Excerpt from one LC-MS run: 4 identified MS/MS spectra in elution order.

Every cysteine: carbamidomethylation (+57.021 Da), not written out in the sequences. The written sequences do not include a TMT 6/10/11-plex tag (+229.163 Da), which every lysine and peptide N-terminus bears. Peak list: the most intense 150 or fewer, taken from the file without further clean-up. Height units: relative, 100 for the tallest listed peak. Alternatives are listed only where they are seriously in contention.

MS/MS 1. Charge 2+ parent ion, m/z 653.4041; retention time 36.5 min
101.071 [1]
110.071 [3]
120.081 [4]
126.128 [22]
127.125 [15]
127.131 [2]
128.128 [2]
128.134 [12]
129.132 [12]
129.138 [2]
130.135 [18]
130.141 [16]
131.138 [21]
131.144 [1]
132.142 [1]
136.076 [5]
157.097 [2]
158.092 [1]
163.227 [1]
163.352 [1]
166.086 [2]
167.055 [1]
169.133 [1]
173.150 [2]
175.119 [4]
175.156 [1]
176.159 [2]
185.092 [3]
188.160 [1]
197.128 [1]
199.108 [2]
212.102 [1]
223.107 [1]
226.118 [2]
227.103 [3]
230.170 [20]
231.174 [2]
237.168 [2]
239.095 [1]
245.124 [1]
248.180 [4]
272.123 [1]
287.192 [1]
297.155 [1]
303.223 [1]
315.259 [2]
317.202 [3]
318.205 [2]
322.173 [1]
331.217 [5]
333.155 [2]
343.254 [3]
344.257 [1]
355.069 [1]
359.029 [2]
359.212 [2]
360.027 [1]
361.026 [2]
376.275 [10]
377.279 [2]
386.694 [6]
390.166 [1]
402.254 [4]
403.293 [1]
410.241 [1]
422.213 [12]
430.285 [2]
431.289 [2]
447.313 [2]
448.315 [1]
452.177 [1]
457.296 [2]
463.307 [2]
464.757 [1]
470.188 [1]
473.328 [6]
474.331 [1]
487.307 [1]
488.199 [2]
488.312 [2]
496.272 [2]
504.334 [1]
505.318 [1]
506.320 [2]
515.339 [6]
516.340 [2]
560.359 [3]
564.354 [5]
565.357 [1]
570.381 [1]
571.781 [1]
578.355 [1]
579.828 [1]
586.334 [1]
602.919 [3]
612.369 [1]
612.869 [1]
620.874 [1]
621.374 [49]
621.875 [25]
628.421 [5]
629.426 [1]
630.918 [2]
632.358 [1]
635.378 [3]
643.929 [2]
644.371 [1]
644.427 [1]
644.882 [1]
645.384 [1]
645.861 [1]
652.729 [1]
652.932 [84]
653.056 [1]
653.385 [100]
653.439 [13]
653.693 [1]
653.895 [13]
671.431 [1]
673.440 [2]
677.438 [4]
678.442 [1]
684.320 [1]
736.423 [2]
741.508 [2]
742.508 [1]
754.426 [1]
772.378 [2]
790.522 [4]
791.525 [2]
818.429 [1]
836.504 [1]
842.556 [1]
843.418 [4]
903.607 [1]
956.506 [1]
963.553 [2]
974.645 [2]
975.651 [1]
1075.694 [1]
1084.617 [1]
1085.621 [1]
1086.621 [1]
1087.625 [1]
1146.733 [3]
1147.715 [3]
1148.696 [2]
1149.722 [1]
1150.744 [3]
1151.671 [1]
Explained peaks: 376.275 (y1), 504.334 (y2), 635.378 (y3), 736.423 (y4), 963.553 (y6), 343.254 (b1), 457.296 (b2), 570.381 (b3), 671.431 (b4), 487.307 (y2-17), 315.259 (a1), 644.882 (precursor-17^2), 101.071 (Q immonium), 230.170 (intact tag), 126.128 (tag reporter), 127.125 (tag reporter), 127.131 (tag reporter), 128.128 (tag reporter), 128.134 (tag reporter), 129.132 (tag reporter), 129.138 (tag reporter), 130.135 (tag reporter), 130.141 (tag reporter), 131.138 (tag reporter), 131.144 (tag reporter), 132.142 (tag reporter 13C), 231.174 (intact tag 13C), 344.257 (b1 13C), 377.279 (y1 13C), 645.384 (precursor-17^2 13C)
Peptide: LNLTMQK
Conf.: 0.90
Modified residues: only the fixed ones; Calculated monoisotopic mass: 1304.7892 Da; Precursor mass error: +3.4 ppm; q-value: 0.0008; Source protein: NADH-quinone oxidoreductase (nuoG, A0ABX6NFY8); Taxon: Oceanidesulfovibrio marinus

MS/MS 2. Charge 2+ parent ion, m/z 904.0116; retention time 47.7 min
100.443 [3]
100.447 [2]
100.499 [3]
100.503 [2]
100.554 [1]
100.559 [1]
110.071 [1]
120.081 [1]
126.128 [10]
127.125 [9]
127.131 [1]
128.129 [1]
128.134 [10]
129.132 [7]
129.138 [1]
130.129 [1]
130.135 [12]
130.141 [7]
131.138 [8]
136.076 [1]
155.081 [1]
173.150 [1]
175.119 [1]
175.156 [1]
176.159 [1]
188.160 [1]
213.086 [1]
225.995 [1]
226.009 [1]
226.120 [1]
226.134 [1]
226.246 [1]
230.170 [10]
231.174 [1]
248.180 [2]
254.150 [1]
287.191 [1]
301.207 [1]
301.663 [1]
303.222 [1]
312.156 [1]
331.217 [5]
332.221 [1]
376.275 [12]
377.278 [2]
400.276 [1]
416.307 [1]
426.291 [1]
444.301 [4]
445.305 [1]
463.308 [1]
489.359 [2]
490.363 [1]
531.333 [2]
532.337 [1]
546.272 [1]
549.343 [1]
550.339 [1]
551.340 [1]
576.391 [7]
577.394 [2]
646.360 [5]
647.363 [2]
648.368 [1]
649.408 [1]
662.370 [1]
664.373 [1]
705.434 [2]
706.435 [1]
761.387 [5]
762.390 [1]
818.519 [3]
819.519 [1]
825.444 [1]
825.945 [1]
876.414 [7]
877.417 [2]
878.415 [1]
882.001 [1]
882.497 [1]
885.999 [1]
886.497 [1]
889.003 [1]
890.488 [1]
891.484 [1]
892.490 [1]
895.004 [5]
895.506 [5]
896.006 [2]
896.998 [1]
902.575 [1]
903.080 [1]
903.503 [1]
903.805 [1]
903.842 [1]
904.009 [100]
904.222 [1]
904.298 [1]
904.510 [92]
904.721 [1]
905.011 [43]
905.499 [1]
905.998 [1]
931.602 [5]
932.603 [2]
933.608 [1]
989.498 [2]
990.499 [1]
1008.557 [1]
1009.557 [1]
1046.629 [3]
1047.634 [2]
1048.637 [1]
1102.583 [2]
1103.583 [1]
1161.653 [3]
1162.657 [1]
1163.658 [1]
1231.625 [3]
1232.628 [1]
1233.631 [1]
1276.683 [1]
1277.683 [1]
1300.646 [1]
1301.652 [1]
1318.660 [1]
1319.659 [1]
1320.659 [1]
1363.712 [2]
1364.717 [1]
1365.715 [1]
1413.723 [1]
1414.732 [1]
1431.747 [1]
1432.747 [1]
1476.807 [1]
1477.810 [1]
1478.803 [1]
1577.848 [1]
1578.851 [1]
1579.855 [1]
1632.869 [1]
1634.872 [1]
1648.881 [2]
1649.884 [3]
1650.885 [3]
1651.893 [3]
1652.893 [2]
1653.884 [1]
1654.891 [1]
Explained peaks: 376.275 (y1), 489.359 (y2), 576.391 (y3), 705.434 (y4), 818.519 (y5), 931.602 (y6), 1046.629 (y7), 1161.653 (y8), 1276.683 (y9), 1363.712 (y10), 1476.807 (y11), 331.217 (b1), 444.301 (b2), 531.333 (b3), 646.360 (b4), 761.387 (b5), 876.414 (b6), 989.498 (b7), 1102.583 (b8), 1231.625 (b9), 1318.660 (b10), 1431.747 (b11), 426.291 (b2-18), 1300.646 (b10-18), 1413.723 (b11-18), 303.222 (a1), 416.307 (a2), 895.004 (precursor-18^2), 904.009 (precursor^2), 230.170 (intact tag), 126.128 (tag reporter), 127.125 (tag reporter), 127.131 (tag reporter), 128.129 (tag reporter), 128.134 (tag reporter), 129.132 (tag reporter), 129.138 (tag reporter), 130.129 (tag reporter), 130.135 (tag reporter), 130.141 (tag reporter), 131.138 (tag reporter), 231.174 (intact tag 13C), 332.221 (b1 13C), 377.278 (y1 13C), 445.305 (b2 13C), 490.363 (y2 13C), 532.337 (b3 13C), 577.394 (y3 13C), 647.363 (b4 13C), 648.368 (b4 13C2), 706.435 (y4 13C), 762.390 (b5 13C), 819.519 (y5 13C), 877.417 (b6 13C), 878.415 (b6 13C2), 895.506 (precursor-18^2 13C), 896.006 (precursor-18^2 13C2), 904.510 (precursor^2 13C), 905.011 (precursor^2 13C2), 932.603 (y6 13C), 933.608 (y6 13C2), 990.499 (b7 13C), 1047.634 (y7 13C), 1048.637 (y7 13C2), 1103.583 (b8 13C), 1162.657 (y8 13C), 1163.658 (y8 13C2), 1232.628 (b9 13C), 1233.631 (b9 13C2), 1277.683 (y9 13C), 1301.652 (b10-18 13C), 1319.659 (b10 13C), 1320.659 (b10 13C2), 1364.717 (y10 13C), 1365.715 (y10 13C2), 1414.732 (b11-18 13C), 1432.747 (b11 13C), 1477.810 (y11 13C), 1478.803 (y11 13C2)
Peptide: TLSDDDILESIK
Conf.: 0.99
Modified residues: only the fixed ones; Calculated monoisotopic mass: 1806.0028 Da; Precursor mass error: +3.2 ppm; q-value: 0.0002; Source protein: DNA-directed RNA polymerase subunit beta (rpoB, A0ABX6NLD5); Taxon: Oceanidesulfovibrio marinus

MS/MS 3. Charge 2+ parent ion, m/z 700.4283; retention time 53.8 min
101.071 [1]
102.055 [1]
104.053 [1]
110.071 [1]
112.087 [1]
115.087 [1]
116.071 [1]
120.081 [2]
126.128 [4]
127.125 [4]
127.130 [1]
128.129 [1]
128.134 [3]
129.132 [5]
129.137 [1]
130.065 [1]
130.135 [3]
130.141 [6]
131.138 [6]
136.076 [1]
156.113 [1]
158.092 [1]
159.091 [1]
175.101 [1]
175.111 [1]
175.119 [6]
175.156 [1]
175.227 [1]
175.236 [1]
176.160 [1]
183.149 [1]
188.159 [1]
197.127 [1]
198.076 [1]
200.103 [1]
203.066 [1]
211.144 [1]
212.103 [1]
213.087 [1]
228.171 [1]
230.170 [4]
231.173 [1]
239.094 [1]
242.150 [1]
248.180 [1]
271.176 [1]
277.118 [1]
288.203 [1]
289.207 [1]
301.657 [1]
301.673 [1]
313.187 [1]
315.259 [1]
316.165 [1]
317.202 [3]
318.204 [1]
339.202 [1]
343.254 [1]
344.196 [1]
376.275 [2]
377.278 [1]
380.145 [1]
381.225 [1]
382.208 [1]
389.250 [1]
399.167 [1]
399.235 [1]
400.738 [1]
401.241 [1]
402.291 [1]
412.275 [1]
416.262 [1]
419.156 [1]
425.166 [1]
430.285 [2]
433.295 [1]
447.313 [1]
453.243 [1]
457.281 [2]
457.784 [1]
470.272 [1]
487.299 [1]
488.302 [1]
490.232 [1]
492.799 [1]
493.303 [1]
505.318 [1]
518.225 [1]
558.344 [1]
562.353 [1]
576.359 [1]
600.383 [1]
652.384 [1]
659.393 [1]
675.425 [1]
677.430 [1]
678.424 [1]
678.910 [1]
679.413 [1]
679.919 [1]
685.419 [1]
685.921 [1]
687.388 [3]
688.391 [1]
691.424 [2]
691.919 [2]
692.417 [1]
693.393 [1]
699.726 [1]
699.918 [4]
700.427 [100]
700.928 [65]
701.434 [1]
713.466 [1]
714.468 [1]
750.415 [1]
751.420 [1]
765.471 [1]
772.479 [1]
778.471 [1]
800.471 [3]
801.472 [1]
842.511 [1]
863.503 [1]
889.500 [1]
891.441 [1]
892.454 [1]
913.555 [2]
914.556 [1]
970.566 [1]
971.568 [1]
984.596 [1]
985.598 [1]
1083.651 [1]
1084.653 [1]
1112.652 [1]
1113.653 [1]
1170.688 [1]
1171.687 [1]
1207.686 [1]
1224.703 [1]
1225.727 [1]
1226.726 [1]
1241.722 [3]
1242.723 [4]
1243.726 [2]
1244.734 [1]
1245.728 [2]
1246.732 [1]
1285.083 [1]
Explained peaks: 175.119 (y1), 288.203 (y2), 416.262 (y3), 487.299 (y4), 600.383 (y5), 713.466 (y6), 842.511 (y7), 970.566 (y8), 1083.651 (y9), 317.202 (b1), 430.285 (b2), 558.344 (b3), 687.388 (b4), 800.471 (b5), 913.555 (b6), 984.596 (b7), 1112.652 (b8), 1225.727 (b9), 158.092 (y1-17), 271.176 (y2-17), 399.235 (y3-17), 470.272 (y4-17), 412.275 (b2-18), 402.291 (a2), 659.393 (a4), 772.479 (a5), 1084.653 (a8), 691.424 (precursor-18^2), 691.919 (precursor-17^2), 700.427 (precursor^2), 200.103 (int AQ), 242.150 (int LQ), 313.187 (int IAQ), 101.071 (Q immonium), 102.055 (E immonium), 112.087 (R-17 immonium), 230.170 (intact tag), 126.128 (tag reporter), 127.125 (tag reporter), 127.130 (tag reporter), 128.129 (tag reporter), 128.134 (tag reporter), 129.132 (tag reporter), 129.137 (tag reporter), 130.135 (tag reporter), 130.141 (tag reporter), 131.138 (tag reporter), 231.173 (intact tag 13C), 318.204 (b1 13C), 488.302 (y4 13C), 688.391 (b4 13C), 692.417 (precursor-17^2 13C), 700.928 (precursor^2 13C), 701.434 (precursor^2 13C2), 714.468 (y6 13C), 801.472 (b5 13C), 914.556 (b6 13C), 971.568 (y8 13C), 985.598 (b7 13C), 1113.653 (b8 13C), 1226.726 (b9 13C)
Peptide: SLQELIAQLR
Conf.: 0.99
Modified residues: only the fixed ones; Calculated monoisotopic mass: 1398.8398 Da; Precursor mass error: +1.6 ppm; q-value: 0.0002

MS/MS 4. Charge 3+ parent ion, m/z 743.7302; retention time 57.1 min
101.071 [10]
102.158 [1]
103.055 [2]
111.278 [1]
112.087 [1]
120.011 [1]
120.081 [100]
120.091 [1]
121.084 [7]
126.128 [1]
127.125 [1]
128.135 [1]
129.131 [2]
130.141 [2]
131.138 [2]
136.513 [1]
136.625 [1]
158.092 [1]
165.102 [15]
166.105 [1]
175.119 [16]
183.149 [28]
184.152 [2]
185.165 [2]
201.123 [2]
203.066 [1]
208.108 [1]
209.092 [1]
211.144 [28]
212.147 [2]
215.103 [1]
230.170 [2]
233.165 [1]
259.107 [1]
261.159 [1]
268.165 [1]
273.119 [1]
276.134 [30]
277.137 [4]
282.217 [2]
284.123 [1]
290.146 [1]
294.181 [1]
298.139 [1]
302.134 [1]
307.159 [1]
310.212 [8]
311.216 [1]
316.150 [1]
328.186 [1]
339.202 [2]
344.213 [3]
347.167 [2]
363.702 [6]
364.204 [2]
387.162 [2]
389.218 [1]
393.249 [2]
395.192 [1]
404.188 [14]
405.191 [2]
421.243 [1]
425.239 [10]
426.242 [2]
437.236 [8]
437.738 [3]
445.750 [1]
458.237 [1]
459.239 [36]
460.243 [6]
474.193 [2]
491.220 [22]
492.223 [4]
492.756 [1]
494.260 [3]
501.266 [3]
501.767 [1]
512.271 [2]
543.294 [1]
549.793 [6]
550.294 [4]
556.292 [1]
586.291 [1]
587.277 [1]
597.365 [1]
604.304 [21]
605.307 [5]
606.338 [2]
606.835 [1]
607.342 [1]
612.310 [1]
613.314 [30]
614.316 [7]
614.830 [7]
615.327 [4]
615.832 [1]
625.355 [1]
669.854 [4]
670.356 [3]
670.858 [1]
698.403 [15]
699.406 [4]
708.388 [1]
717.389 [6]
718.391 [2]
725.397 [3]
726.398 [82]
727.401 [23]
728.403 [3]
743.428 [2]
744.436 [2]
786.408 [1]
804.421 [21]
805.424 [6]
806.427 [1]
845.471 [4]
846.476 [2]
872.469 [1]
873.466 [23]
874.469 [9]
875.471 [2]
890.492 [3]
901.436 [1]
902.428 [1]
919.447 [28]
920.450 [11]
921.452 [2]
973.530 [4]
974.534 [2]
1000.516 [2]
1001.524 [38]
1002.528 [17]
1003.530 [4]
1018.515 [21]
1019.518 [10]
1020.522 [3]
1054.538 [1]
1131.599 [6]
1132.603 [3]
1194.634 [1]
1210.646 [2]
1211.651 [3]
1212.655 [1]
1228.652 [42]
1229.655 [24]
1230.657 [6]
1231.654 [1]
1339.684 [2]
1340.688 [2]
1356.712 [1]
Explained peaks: 175.119 (y1), 290.146 (y2), 347.167 (y3), 404.188 (y4), 491.220 (y5), 604.304 (y6), 717.389 (y7), 804.421 (y8), 919.447 (y9), 1018.515 (y10), 1131.599 (y11), 1228.652 (y12), 614.830 (y12^2), 1356.712 (y13), 344.213 (b1), 459.239 (b2), 556.292 (b3), 613.314 (b4), 726.398 (b5), 873.466 (b6), 1001.524 (b7), 1211.651 (b9), 158.092 (y1-17), 273.119 (y2-17), 387.162 (y4-17), 474.193 (y5-17), 586.291 (y6-18), 587.277 (y6-17), 786.408 (y8-18), 901.436 (y9-18), 902.428 (y9-17), 1210.646 (y12-18), 1339.684 (y13-17), 669.854 (y13-18^2), 708.388 (b5-18), 1194.634 (b9-17), 698.403 (a5), 845.471 (a6), 973.530 (a7), 183.149 (int PL-28), 201.123 (int SL), 203.066 (int DS), 211.144 (int PL), 215.103 (int VD), 233.165 (int LF-28), 261.159 (int LF), 268.165 (int PGL), 276.134 (int FQ), 284.123 (int VDS-18), 298.139 (int DSL-18), 302.134 (int VDS), 310.212 (int PLV), 316.150 (int DSL), 328.186 (int LVD), 339.202 (int QPL), 389.218 (int LFQ), 425.239 (int PLVD), 512.271 (int PLVDS), 543.294 (int PGLFQ), 625.355 (int PLVDSL), 101.071 (Q immonium), 112.087 (R-17 immonium), 120.081 (F immonium), 230.170 (intact tag), 126.128 (tag reporter), 127.125 (tag reporter), 128.135 (tag reporter), 129.131 (tag reporter), 130.141 (tag reporter), 131.138 (tag reporter), 121.084 (F immonium 13C), 184.152 (int PL-28 13C), 212.147 (int PL 13C), 277.137 (int FQ 13C), 311.216 (int PLV 13C), 405.191 (y4 13C), 426.242 (int PLVD 13C), 460.243 (b2 13C), 492.223 (y5 13C), 605.307 (y6 13C), 614.316 (b4 13C), 615.327 (y12^2 13C), 615.832 (y12^2 13C2), 670.356 (y13-18^2 13C), 670.858 (y13-18^2 13C2), 699.406 (a5 13C), 718.391 (y7 13C), 727.401 (b5 13C), 728.403 (b5 13C2), 805.424 (y8 13C), 806.427 (y8 13C2), 846.476 (a6 13C), 874.469 (b6 13C), 875.471 (b6 13C2), 920.450 (y9 13C), 921.452 (y9 13C2), 974.534 (a7 13C), 1002.528 (b7 13C), 1003.530 (b7 13C2), 1019.518 (y10 13C), 1020.522 (y10 13C2), 1132.603 (y11 13C), 1212.655 (b9 13C), 1229.655 (y12 13C), 1230.657 (y12 13C2), 1231.654 (y12 13C3), 1340.688 (y13-17 13C)
Peptide: NDPGLFQPLVDSLLSGGDR
Conf.: 0.99
Modified residues: only the fixed ones; Calculated monoisotopic mass: 2228.1640 Da; Precursor mass error: +2.1 ppm; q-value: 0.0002; Source protein: Alpha-1,4 glucan phosphorylase (DQK91_00720, A0A6P1ZKK9); Taxon: Oceanidesulfovibrio marinus

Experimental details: The biological material was derived from Oceanidesulfovibrio marinus. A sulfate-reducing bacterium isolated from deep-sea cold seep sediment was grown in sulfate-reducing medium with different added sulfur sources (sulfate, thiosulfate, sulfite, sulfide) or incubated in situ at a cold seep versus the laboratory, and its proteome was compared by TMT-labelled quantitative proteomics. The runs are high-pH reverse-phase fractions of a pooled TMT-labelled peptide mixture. Sample details: run type: fraction series; strain: CS1; material: cells. Digestion of the proteins employed trypsin. Acquired on Q Exactive Plus with HCD.